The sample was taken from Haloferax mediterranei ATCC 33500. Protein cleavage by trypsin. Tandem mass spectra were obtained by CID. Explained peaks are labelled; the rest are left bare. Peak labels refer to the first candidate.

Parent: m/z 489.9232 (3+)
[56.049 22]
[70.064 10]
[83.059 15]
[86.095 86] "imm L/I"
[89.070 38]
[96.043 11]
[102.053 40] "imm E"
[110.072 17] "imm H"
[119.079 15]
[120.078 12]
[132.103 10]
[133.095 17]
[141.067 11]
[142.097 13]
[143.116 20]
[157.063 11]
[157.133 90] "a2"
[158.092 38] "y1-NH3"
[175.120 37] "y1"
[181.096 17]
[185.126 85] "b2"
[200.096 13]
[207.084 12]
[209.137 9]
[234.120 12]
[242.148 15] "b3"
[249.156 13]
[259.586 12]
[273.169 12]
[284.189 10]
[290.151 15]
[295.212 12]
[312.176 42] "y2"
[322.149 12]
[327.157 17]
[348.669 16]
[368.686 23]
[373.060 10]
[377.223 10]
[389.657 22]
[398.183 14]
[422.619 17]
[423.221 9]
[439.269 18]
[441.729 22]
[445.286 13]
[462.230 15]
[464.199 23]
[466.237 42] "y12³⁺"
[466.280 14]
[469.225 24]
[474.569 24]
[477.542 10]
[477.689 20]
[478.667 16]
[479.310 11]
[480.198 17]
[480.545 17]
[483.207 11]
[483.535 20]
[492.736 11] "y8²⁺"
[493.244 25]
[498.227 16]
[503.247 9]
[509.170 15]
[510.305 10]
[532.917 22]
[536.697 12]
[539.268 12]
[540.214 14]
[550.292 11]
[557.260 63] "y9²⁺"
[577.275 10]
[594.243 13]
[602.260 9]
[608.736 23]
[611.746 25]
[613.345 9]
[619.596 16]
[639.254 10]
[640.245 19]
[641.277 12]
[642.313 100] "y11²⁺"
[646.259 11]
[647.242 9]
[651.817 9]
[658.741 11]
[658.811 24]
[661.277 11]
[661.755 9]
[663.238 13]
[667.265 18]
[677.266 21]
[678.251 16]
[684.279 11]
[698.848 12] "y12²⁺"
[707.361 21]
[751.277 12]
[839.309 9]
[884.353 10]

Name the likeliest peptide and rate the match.
- ALGLESDEEIVHR (confident, 99%)